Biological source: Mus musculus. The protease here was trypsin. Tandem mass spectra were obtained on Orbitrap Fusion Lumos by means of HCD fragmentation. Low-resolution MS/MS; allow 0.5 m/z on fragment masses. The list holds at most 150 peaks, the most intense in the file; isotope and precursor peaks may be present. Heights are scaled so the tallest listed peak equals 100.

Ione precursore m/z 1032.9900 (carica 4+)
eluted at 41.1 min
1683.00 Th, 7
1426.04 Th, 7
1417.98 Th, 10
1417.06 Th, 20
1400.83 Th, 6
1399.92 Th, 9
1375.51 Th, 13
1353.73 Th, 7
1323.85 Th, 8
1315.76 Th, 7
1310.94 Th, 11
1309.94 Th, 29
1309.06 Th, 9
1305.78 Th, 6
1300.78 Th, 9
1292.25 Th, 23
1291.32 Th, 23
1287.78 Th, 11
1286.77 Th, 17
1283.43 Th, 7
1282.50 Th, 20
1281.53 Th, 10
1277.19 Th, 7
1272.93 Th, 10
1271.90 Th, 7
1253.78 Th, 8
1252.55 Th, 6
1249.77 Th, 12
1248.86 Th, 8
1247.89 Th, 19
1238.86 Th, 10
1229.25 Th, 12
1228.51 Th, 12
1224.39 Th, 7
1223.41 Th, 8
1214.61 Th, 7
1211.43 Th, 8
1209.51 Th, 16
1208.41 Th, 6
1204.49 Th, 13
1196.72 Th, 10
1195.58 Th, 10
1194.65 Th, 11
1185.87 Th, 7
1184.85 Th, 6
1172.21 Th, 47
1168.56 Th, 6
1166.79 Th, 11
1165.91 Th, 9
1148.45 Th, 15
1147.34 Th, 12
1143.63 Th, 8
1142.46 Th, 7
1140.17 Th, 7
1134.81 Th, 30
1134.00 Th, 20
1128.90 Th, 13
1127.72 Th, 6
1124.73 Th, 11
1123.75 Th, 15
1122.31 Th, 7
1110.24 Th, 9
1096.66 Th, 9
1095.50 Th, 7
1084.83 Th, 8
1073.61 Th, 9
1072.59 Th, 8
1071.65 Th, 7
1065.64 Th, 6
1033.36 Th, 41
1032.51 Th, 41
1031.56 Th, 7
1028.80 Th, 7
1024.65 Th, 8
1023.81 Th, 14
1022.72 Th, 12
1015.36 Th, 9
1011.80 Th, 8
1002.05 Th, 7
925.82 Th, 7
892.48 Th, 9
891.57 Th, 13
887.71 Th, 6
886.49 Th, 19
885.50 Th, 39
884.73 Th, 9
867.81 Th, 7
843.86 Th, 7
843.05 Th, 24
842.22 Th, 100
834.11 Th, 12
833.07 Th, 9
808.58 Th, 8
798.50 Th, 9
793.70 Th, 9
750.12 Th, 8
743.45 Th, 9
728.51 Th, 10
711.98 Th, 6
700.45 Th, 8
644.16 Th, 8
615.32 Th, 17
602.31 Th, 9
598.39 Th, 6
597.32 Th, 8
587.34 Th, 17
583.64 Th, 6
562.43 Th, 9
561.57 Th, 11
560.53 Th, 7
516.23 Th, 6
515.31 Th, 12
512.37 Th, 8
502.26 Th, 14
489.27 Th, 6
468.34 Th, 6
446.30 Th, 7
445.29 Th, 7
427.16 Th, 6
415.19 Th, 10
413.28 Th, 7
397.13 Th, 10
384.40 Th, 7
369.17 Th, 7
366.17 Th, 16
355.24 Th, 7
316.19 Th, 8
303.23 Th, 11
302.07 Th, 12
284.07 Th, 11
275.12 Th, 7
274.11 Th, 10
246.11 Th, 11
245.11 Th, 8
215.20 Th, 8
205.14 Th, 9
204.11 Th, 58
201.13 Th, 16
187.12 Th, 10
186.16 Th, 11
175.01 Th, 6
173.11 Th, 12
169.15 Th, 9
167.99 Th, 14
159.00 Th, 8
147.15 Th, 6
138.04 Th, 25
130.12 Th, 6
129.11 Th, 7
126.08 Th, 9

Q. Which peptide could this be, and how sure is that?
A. AEDEGIICVEGMAGGAVHIDYNCVPSVIYTHPEVAWVGK - high, 99%

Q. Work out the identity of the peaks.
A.
147.15 y(1)
204.11 y(2)
489.27 y(4)
560.53 y(5)
885.50 y(8)
1022.72 y(9)
1123.75 y(10)
1286.77 y(11)
1399.92 y(12)
750.12 y(13)++
793.70 y(14)++
1683.00 y(15)
842.22 y(15)++
891.57 y(16)++
1134.81 y(32)+++
1172.21 y(33)+++
1229.25 y(35)+++
201.13 b(2)
316.19 b(3)
445.29 b(4)
502.26 b(5)
615.32 b(6)
728.51 b(7)
1375.51 b(14)
1272.93 b(25)++
129.11 y(1)-H2O
186.16 y(2)-H2O
427.16 b(4)-H2O
597.32 b(6)-H2O
173.11 a(2)
587.34 a(6)
159.00 imm. W
886.49 y(8) isotope
1124.73 y(10) isotope
1287.78 y(11) isotope
1400.83 y(12) isotope

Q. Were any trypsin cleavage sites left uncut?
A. No site was missed.

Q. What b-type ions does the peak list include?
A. b2, b3, b4, b5, b6, b7, b14 and b25.